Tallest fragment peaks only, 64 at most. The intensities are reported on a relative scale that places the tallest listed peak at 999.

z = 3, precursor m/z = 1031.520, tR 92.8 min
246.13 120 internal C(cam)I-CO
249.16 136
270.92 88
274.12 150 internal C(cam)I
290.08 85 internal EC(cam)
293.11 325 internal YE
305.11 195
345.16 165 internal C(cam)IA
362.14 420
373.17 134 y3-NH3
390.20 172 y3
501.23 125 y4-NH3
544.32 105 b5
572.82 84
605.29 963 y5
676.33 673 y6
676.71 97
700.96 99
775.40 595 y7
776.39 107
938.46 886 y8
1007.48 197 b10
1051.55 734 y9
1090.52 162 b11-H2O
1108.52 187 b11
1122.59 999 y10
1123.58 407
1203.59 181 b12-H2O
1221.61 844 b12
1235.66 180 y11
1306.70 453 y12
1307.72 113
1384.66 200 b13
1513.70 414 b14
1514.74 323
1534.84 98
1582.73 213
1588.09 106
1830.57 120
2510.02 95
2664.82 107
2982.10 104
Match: VPTFVGADGYTLYEC(cam)IAIAIYVASQNEK
Confidence: 99%
Chemical formula: C141H214N32O44S | Theoretical neutral mass: 3091.5212 Da | Explained intensity: 76% | Cleavages seen: 15 of 27 | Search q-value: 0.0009 | Protein match: Uncharacterized protein (SMACR_02671, A0A8S9A356) | Species: Sordaria macrospora | Observed mass: 3091.538 Da | Residues the ladder does not order: V1-V5, G6-Y10, C15-I16, S24-Q25, N26-K28

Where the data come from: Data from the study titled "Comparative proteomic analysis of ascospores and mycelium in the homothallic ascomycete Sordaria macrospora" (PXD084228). Sample species: Sordaria macrospora. Conditions of this sample: genotype: wild type; medium: SWG medium. Protein digestion was performed with trypsin. Acquisition details: instrument Q Exactive HF, fragmentation HCD.